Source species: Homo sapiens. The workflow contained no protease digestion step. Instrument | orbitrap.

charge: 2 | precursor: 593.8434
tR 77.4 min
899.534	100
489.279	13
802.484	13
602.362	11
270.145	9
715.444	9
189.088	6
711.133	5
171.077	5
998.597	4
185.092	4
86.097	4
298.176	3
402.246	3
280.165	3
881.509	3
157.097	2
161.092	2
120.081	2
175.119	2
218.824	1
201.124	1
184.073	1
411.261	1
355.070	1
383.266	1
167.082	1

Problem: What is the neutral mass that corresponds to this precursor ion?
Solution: Mass (neutral) 1185.672 Da, computed as (m/z − 1.00728) × 2.

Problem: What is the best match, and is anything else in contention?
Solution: TSVPSLISGLGR
ID confidence: confident

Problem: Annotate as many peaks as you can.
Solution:
immonium L/I	86.097
PS-CO internal	157.097
a2	161.092
PS-H2O internal	167.082
b2-H2O	171.077
y1	175.119
PS internal	185.092
b2	189.088
SL internal	201.124
b3-H2O	270.145
PSL-H2O internal	280.165
PSL internal	298.176
y4	402.246
PSLI internal	411.261
y5	489.279
y6	602.362
y7	715.444
y8	802.484
y9-H2O	881.509
y9	899.534
y10	998.597

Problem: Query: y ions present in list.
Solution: y1, y4, y5, y6, y7, y8, y9 and y10.

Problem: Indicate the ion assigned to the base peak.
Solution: The identity of the m/z 899.534 peak is y9: the last 9 residues (PSLISGLGR), charge 1+.

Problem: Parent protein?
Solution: Malignant fibrous histiocytoma-amplified sequence 1 (MFHAS1, Q9Y4C4), residues 309 to 320.

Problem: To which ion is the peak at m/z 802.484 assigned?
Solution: The peak at m/z 802.484 belongs to y8, i.e. the last 8 residues (SLISGLGR), charge 1+.